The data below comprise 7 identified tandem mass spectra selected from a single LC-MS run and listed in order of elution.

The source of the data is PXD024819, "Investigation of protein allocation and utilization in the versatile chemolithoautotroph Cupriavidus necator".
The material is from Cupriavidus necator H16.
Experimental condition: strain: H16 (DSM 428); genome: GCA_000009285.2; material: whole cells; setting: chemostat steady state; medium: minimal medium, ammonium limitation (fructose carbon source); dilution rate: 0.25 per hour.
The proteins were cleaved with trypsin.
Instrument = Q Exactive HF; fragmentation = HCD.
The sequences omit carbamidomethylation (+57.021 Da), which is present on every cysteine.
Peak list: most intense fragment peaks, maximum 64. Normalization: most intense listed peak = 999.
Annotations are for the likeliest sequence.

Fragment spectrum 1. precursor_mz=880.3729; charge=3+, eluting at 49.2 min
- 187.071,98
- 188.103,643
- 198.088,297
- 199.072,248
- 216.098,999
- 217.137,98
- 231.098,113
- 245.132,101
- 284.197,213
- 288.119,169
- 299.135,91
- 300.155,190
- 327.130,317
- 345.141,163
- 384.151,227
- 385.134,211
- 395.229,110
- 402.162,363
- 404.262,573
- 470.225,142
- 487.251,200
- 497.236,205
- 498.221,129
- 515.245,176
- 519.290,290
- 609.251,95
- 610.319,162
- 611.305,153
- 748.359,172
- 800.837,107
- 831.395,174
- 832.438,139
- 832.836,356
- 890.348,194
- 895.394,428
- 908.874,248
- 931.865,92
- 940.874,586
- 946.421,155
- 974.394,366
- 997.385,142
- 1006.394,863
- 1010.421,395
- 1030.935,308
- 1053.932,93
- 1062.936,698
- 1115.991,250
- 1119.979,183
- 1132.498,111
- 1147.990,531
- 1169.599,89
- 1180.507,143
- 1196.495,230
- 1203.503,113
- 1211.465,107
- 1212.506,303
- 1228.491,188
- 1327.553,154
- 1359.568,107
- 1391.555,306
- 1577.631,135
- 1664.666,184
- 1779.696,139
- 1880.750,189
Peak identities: y3 = 404.262; y4 = 519.290; y6 = 748.359; y7 = 895.394; y8 = 1010.421; y9 = 1228.491; y10 = 1391.555; y11 = 1577.631; y12 = 1664.666; y12 2+ = 832.836; y13 = 1779.696; y13 2+ = 890.348; y14 = 1880.750; y14 2+ = 940.874; y15 2+ = 1006.394; y16 2+ = 1062.936; y18 2+ = 1147.990; y19 2+ = 1212.506; b2 = 216.098; b3 = 345.141; b4 = 402.162; b5 = 515.245; y7-CH4SO = 831.395; y8-CH4SO = 946.421; y9-NH3 = 1211.465; y10-CH4SO = 1327.553; y12-CH4SO 2+ = 800.837; y14-CH4SO 2+ = 908.874; y14-H2O 2+ = 931.865; y15-CH4SO 2+ = 974.394; y15-H2O 2+ = 997.385; y16-CH4SO 2+ = 1030.935; y16-H2O 2+ = 1053.932; y18-CH4SO 2+ = 1115.991; y19-CH4SO 2+ = 1180.507; y19-H2O 2+ = 1203.503; b2-H2O = 198.088; b2-NH3 = 199.072; b3-H2O = 327.130; b4-H2O = 384.151; b4-NH3 = 385.134; b5-H2O = 497.236; b5-NH3 = 498.221; b6-H2O = 610.319; b6-NH3 = 611.305; a2 = 188.103; a5 = 487.251; int EG = 187.071; int LM-CO = 217.137; int TE = 231.098; int LM = 245.132; int GLL = 284.197; int TEG = 288.119; int EGL = 300.155
Top candidate: NTEGLLMTDSWYW[Dioxidation]DM[Oxidation]NDDTRK
Reliability: 0.85
Not ruled out: something unlisted - 0.15
Modified residues: dioxidation on W13 and oxidation on M15
Precursor mass error: +0.6 ppm
Bonds covered: 16 of 20
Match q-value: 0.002
Taxon: Cupriavidus necator
Observed mass: 2638.097 Da

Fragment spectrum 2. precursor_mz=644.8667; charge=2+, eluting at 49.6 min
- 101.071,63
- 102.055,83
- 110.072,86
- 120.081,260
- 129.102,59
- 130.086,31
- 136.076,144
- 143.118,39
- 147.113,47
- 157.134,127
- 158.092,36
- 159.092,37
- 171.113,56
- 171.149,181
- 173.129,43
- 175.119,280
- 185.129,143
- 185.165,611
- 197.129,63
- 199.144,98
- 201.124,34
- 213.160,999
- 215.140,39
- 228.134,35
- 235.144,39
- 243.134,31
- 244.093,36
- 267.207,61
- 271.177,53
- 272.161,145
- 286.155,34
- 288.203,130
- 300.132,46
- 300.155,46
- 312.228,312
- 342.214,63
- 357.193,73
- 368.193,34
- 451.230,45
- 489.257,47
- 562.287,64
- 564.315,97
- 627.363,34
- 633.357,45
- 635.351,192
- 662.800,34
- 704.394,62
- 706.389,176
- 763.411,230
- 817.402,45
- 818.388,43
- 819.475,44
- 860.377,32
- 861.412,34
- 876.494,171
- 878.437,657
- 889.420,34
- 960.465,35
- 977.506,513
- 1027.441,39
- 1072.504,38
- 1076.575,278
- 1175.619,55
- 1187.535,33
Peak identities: y1 = 175.119; y2 = 288.203; y4 = 564.315; y5 = 635.351; y6 = 763.411; y7 = 878.437; y8 = 977.506; y8 2+ = 489.257; y9 = 1076.575; b2 = 213.160; b3 = 312.228; y1-NH3 = 158.092; y2-NH3 = 271.177; y7-NH3 = 861.412; a2 = 185.165; int VV-CO = 171.149; int VV = 199.144; int EL-CO = 215.140; int EL = 243.134; int N[Deamidated]Q = 244.093; immonium Q = 101.071; immonium E = 102.055; immonium F = 120.081
Top candidate: VLVVN[Deamidated]QAFELR
Reliability: 0.99
Modified residues: deamidation on N5
Precursor mass error: +0.1 ppm
Bonds covered: 8 of 10
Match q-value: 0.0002
Taxon: Cupriavidus necator
Observed mass: 1287.719 Da

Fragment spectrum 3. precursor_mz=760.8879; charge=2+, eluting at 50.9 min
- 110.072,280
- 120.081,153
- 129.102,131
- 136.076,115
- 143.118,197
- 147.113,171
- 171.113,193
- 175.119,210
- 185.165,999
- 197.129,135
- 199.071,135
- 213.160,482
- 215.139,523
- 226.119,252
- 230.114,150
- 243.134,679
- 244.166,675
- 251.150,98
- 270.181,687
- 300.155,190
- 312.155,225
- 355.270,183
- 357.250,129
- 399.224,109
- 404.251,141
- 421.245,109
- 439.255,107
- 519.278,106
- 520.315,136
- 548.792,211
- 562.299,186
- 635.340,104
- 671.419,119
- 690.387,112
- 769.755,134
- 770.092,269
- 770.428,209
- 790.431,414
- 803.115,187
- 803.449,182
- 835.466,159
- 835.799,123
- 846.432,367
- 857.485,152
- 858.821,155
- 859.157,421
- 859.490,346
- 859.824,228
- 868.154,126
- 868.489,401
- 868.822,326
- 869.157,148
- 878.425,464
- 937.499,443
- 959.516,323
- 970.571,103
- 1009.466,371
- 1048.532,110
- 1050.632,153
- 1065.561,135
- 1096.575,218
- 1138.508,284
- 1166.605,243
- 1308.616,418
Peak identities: y1 = 147.113; y2 = 244.166; y3 = 357.250; y4 = 520.315; y5 = 635.340; y8 = 878.425; y9 = 1009.466; y10 = 1138.508; y12 = 1308.616; b2 = 213.160; b3 = 270.181; y1-H2O = 129.102; a2 = 185.165; int GLE = 300.155; int VGLE = 399.224; immonium Y = 136.076
Top candidate: IVGLEMGADDYLPK
Reliability: 0.99
Modified residues: none
Precursor mass error: +1.3 ppm
Bonds covered: 10 of 13
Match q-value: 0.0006
Taxon: Cupriavidus necator
Observed mass: 1519.761 Da

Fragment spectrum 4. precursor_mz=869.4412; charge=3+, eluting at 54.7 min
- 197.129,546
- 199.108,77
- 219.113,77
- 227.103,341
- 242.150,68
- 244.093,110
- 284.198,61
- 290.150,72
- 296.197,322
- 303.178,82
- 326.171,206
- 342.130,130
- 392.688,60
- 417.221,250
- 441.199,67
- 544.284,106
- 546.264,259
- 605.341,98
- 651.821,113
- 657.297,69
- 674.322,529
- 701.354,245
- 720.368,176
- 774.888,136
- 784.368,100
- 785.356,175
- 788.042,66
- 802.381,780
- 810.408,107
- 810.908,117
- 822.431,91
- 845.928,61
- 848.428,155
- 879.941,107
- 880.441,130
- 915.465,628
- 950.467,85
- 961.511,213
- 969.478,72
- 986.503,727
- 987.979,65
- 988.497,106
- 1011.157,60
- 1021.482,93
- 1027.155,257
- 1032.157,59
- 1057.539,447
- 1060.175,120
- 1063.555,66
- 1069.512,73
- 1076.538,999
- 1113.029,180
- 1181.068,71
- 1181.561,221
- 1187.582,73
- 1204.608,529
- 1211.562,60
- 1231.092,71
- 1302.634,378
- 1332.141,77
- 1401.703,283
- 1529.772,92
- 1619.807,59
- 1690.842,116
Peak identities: y2 = 303.178; y3 = 417.221; y4 = 546.264; y5 = 674.322; y6 = 802.381; y7 = 915.465; y8 = 986.503; y9 = 1057.539; y10 = 1204.608; y13 = 1529.772; b5 = 605.341; b6 = 720.368; b7 = 848.428; b8 = 961.511; b9 = 1076.538; b11 = 1302.634; b11 2+ = 651.821; b12 = 1401.703; b12 2+ = 701.354; b13 2+ = 774.888; b14 = 1619.807; b14 2+ = 810.408; b15 = 1690.842; b15 2+ = 845.928; y5-NH3 = 657.297; y6-H2O = 784.368; y6-NH3 = 785.356; y6-H2O 2+ = 392.688; y8-NH3 = 969.478; y10-NH3 = 1187.582; int PE-CO = 199.108; int FA = 219.113; int PE = 227.103; int QI = 242.150; int DQ = 244.093; int FAA = 290.150; int IDP = 326.171; int DPE = 342.130; int DPEV = 441.199; b14 2+ isotope = 810.908
Top candidate: SRFTIDQIDPEVFAAIQQENQR at M+1
Reliability: 0.99
Modified residues: none
Bonds covered: 15 of 21
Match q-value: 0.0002
Taxon: Cupriavidus necator
Observed mass: 2605.302 Da (M+1 peak)

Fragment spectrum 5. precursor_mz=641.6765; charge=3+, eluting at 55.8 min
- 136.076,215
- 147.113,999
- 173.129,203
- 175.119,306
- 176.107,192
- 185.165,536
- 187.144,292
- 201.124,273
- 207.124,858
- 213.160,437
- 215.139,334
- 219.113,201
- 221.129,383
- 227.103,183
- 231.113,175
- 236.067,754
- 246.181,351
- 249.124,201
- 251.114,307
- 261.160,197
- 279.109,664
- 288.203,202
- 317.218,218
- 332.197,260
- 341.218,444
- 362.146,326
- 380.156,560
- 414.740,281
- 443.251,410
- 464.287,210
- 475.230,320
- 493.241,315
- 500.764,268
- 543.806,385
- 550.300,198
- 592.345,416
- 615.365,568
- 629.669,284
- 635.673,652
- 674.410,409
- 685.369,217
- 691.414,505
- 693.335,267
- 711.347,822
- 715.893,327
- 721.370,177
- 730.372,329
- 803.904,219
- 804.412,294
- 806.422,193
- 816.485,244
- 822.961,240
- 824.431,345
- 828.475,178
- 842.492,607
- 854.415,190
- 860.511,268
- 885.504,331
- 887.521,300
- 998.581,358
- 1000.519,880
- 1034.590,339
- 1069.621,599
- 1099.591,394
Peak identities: y1 = 147.113; y2 = 246.181; y3 = 317.218; y4 = 464.287; y5 = 592.345; y6 = 691.414; y7 = 828.475; y7 2+ = 414.740; y8 2+ = 443.251; y9 = 1000.519; y9 2+ = 500.764; y10 = 1099.591; y10 2+ = 550.300; y13 2+ = 715.893; y15 2+ = 822.961; b2 = 279.109; b3 = 380.156; b4 = 493.241; b6 = 711.347; b7 = 824.431; b13 2+ = 730.372; b14 2+ = 803.904; b3-H2O = 362.146; b4-H2O = 475.230; b6-H2O = 693.335; b7-H2O = 806.422; b13-H2O 2+ = 721.370; a2 = 251.114; parent-H2O 3+ = 635.673; int LV-CO = 185.165; int TL-CO = 187.144; int LV = 213.160; int TL = 215.139; int FA = 219.113; int LF = 261.160; int LFA = 332.197; b14 2+ isotope = 804.412
Top candidate: [Delta:H(2)C(2)]-DHTLFALVDGHVQFAVK
Reliability: 0.85
Not ruled out: something unlisted - 0.15
Modified residues: an acetaldehyde adduct on the N-terminus
Precursor mass error: +1.4 ppm
Bonds covered: 14 of 16
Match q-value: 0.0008
Taxon: Cupriavidus necator
Observed mass: 1922.008 Da

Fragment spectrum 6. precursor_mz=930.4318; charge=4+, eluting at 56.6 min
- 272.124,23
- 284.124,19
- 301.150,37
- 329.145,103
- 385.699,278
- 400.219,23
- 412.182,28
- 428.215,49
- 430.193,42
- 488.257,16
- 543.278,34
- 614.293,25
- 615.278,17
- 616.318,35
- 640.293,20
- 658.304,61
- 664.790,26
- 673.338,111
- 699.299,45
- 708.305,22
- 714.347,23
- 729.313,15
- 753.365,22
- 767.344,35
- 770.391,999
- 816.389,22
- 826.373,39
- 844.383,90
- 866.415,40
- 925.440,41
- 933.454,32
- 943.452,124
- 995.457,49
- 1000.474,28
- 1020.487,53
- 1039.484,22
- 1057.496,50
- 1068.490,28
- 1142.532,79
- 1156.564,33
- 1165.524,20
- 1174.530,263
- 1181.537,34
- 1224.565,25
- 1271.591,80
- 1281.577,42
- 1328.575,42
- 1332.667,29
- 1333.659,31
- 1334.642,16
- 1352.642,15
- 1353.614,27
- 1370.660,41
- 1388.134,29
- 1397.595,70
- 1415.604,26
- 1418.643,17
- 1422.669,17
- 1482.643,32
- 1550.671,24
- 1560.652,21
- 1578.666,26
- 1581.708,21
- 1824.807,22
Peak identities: y4 = 488.257; y6 = 616.318; y7 = 673.338; y8 = 770.391; y8 2+ = 385.699; y9 = 933.454; y10 = 1020.487; y13 = 1482.643; y14 = 1581.708; y19 2+ = 1068.490; y21 2+ = 1174.530; y23 2+ = 1281.577; y26 2+ = 1388.134; b3 = 301.150; b4 = 430.193; b5 = 543.278; b6 = 658.304; b7 = 844.383; b8 = 943.452; b9 = 1000.474; b10 = 1057.496; b11 = 1156.564; b12 = 1271.591; b13 = 1370.660; y8-NH3 = 753.365; y13-CH4SO = 1418.643; y21-CH4SO 2+ = 1142.532; y21-H2O 2+ = 1165.524; b3-NH3 = 284.124; b4-H2O = 412.182; b6-H2O = 640.293; b7-H2O = 826.373; b8-H2O = 925.440; b10-H2O = 1039.484; b13-H2O = 1352.642; a7 = 816.389; int GVD = 272.124; int QAE = 329.145
Top candidate: TQAELDWVGGVDVPDAQFAHVEWM[Oxidation]SYPGGAQNAR at M+1
Reliability: 0.98
Modified residues: oxidation on M24
Bonds covered: 20 of 33
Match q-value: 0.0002
Taxon: Cupriavidus necator
Observed mass: 3717.698 Da (M+1 peak)

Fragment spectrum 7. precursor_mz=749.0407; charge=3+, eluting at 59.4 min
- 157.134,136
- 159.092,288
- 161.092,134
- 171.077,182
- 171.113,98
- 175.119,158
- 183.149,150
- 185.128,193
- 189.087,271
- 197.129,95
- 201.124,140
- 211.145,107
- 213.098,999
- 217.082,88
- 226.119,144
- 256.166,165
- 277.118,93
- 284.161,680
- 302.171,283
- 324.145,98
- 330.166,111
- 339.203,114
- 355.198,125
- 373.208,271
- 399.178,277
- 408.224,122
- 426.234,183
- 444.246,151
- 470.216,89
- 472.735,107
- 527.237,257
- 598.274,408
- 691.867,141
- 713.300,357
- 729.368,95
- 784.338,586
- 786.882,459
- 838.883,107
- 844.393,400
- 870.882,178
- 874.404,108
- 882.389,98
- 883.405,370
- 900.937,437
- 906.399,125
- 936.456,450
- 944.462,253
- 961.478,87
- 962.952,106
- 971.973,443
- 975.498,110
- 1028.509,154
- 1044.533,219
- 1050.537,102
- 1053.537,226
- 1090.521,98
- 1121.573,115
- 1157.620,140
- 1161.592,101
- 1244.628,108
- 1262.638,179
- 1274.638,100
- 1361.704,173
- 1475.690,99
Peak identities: y2 = 213.098; y3 = 399.178; y4 = 470.216; y5 = 527.237; y6 = 598.274; y7 = 713.300; y8 = 784.338; y9 = 883.405; y14 2+ = 729.368; y15 2+ = 786.882; y16 2+ = 844.393; y17 2+ = 900.937; y18 2+ = 936.456; y19 2+ = 971.973; y20 2+ = 1028.509; b2 = 189.087; b3 = 302.171; b4 = 373.208; b5 = 444.246; b11 = 1161.592; b12 = 1262.638; b13 = 1361.704; b2-H2O = 171.077; b3-H2O = 284.161; b4-H2O = 355.198; b5-H2O = 426.234; b12-H2O = 1244.628; a2 = 161.092; int LA-CO = 157.134; int VA = 171.113; int LA = 185.128; int TV = 201.124; int LAA = 256.166; int WH = 324.145; immonium W = 159.092
Top candidate: STLAALN[Deamidated]DRFATVVADAGAWHG at M+1
Reliability: 0.90
Modified residues: deamidation on N7
Bonds covered: 17 of 21
Taxon: Cupriavidus necator
Observed mass: 2244.100 Da (M+1 peak)